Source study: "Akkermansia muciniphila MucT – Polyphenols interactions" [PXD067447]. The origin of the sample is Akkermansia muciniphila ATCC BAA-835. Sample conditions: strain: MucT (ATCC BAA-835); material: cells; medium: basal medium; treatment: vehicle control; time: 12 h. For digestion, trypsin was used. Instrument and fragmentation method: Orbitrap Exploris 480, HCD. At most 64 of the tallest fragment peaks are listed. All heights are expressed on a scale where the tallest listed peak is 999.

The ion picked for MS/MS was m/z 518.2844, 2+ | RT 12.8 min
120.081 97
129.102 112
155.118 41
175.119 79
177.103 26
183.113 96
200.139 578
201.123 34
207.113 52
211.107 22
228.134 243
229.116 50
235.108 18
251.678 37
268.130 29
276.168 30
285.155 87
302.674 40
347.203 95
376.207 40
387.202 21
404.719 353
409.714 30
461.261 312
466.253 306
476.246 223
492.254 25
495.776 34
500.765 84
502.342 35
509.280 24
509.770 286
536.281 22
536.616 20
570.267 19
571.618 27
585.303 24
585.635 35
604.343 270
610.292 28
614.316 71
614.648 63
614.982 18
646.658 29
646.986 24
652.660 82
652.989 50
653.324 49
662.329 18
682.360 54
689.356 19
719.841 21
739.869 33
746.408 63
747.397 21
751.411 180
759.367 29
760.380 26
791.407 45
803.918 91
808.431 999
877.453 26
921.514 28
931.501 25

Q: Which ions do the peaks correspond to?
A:
y1 +R	175.119
y2 +T	276.168
y3 +A	347.203
y4 +E	476.246
y5 +K	604.343
y5^2+	302.674
y6 +F	751.411
y6^2+	376.207
y7 +G	808.431
y7^2+	404.719
y8 +L	921.514
y8^2+	461.261
b2 +NL	228.134
b3 +G	285.155
b6 +FKE	689.356
y7-NH3	791.407
b2-NH3	211.107
b3-NH3	268.130
a2	200.139
p-H2O^2+	509.280
p-NH3^2+	509.770
imm. F	120.081

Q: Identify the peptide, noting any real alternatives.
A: NLGFKEATR (confident, 99%)

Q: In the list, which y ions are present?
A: y1, y2, y3, y4, y5, y6, y7 and y8.

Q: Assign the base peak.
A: The annotation at m/z 808.431 is y7, which stands for the last 7 residues (GFKEATR), charge 1+.

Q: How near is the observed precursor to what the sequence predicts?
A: The error is +3.2 ppm, given a calculated m/z of 518.2827.

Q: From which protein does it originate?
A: DNA-directed RNA polymerase subunit beta' (rpoC, B2UQY1), residues 637 to 645.